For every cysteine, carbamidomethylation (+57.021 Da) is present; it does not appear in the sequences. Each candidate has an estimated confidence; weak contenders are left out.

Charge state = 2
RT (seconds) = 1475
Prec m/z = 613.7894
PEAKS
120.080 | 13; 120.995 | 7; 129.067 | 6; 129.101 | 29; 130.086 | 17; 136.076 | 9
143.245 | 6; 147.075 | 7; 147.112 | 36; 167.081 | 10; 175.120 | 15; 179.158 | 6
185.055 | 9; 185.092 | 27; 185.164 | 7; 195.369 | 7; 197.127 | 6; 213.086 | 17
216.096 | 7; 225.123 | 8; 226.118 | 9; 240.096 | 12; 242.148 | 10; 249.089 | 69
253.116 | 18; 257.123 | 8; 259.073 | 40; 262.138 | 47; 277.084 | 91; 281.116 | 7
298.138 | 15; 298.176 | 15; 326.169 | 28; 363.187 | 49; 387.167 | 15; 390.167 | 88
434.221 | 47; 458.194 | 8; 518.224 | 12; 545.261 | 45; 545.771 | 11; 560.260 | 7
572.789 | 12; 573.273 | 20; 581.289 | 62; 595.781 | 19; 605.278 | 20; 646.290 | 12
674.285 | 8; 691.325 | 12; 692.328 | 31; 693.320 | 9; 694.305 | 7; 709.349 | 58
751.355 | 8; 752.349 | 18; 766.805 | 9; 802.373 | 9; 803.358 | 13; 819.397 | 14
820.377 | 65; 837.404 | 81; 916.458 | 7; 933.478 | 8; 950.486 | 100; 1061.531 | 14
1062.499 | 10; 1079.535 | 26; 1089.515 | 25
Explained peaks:
120.080: imm F
129.101: y1-H2O
130.086: y1-NH3
147.112: y1
213.086: b2-CH4SO
242.148: int(LQ)
249.089: a2
257.123: int(QQ)
259.073: b2-H2O
262.138: y2
277.084: b2
326.169: b3-CH4SO
363.187: y3
390.167: b3
434.221: y4
518.224: b4
581.289: y5
605.278: precursor-NH3(2+)
646.290: b5
692.328: y6-NH3
709.349: y6
819.397: y7-H2O
820.377: y7-NH3
837.404: y7
950.486: y8
1061.531: y9-H2O
1062.499: y9-NH3
1079.535: y9
Best candidate: M(ox)ELQQFATDK
Certainty: 99%
Modified residues: oxidation on M1
Molecular formula: C52H83N13O19S
Share of listed intensity explained: 69%
Protein match: DNA replication licensing factor mcm-5 (mcm-5, Q21902)
Taxon: Caenorhabditis elegans
Measured neutral mass: 1225.564 Da
Stretches of unproven order: none

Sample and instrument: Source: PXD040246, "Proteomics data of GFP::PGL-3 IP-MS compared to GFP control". Source organism: Caenorhabditis elegans. The peptides come from proteins digested with trypsin. Recorded with HCD fragmentation (instrument: Orbitrap Exploris 480).